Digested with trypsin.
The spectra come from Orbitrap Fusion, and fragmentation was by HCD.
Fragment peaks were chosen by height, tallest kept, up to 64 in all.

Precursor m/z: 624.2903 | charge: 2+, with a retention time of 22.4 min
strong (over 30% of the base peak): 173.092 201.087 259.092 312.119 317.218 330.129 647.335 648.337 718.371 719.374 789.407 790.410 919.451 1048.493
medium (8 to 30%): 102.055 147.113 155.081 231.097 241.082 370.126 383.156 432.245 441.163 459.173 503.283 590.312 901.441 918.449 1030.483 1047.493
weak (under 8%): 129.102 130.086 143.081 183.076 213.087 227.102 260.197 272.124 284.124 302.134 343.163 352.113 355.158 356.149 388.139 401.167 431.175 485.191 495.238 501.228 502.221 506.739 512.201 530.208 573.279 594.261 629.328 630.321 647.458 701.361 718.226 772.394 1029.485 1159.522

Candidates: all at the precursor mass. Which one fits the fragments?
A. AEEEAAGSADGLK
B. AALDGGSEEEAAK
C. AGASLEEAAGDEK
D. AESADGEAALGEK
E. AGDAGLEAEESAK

The answer is A. b and y ions with a match: 15 for A, 2 for B, 2 for C, 3 for D and 1 for E.

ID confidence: near certain
Interpreted peaks:
  201.087 b2
  173.092 a2
  647.335 y7
  718.371 y8
  789.407 y9
  330.129 b3
  317.218 y3
  259.092 int EE
  312.119 b3-H2O
  241.082 int EE-H2O
  102.055 immonium E
  918.449 y10
  590.312 y6
  231.097 int EE-CO
  503.283 y5
  459.173 b4
  147.113 y1
  432.245 y4
  441.163 b4-H2O
  1047.493 y11
  401.167 int EEAA
  272.124 int EAA
  530.208 b5
  129.102 y1-H2O
  130.086 y1-NH3
  143.081 int AA
  629.328 y7-H2O
  1029.485 y11-H2O
  260.197 y2
  512.201 b5-H2O
  302.134 a3
  431.175 a4
  183.076 b2-H2O